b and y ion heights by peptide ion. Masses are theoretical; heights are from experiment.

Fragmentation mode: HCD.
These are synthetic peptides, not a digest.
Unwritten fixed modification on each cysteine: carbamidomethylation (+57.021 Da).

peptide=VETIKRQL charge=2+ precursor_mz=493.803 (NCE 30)
132.10 / 3 "y1", 229.12 / 60 "b2", 260.16 / 1 "y2", 272.68 / 1 "y4^2", 329.22 / 5 "y5^2"
330.17 / 27 "b3", 364.23 / 1 "b6^2", 379.75 / 100 "y6^2", 416.26 / 21 "y3", 428.26 / 12 "b7^2"
443.25 / 1 "b4", 444.27 / 72 "y7^2", 544.36 / 49 "y4", 657.44 / 32 "y5", 727.45 / 4 "b6"
758.49 / 97 "y6", 887.53 / 18 "y7"

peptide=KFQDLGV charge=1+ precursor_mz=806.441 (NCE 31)
175.11 / 14 "y2", 276.17 / 27 "b2", 288.19 / 10 "y3", 403.22 / 5 "y4", 404.23 / 70 "b3"
519.26 / 100 "b4", 531.28 / 22 "y5", 632.34 / 87 "b5", 678.35 / 8 "y6", 689.36 / 23 "b6"

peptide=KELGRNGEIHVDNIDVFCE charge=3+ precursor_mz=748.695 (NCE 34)
148.06 / 38 "y1", 308.09 / 100 "y2", 371.23 / 3 "b3", 455.16 / 13 "y3", 567.80 / 27 "b10^2"
617.34 / 18 "b11^2", 674.85 / 18 "b12^2", 731.87 / 22 "b13^2", 788.42 / 12 "b14^2", 845.93 / 69 "b15^2"
884.46 / 12 "b8", 895.46 / 23 "b16^2", 969.00 / 8 "b17^2", 997.54 / 9 "b9", 1134.60 / 5 "b10"
1233.67 / 3 "b11"

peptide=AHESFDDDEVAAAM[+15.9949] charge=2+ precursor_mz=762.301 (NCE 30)
166.05 / 100 "y1", 209.10 / 9 "b2", 237.09 / 97 "y2", 308.13 / 37 "y3", 338.15 / 11 "b3"
379.16 / 23 "y4", 523.69 / 11 "b9^2", 573.22 / 23 "b10^2", 608.74 / 10 "b11^2", 644.26 / 5 "b12^2"
687.27 / 6 "b6", 802.30 / 5 "b7", 917.33 / 14 "b8", 1046.37 / 61 "b9", 1145.44 / 40 "b10"
1216.48 / 43 "b11", 1287.51 / 31 "b12", 1358.55 / 16 "b13"

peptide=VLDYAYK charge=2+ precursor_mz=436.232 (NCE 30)
147.11 / 28 "y1", 213.16 / 20 "b2", 310.18 / 52 "y2", 328.19 / 3 "b3", 381.21 / 23 "y3"
544.28 / 35 "y4", 659.30 / 100 "y5", 772.39 / 68 "y6"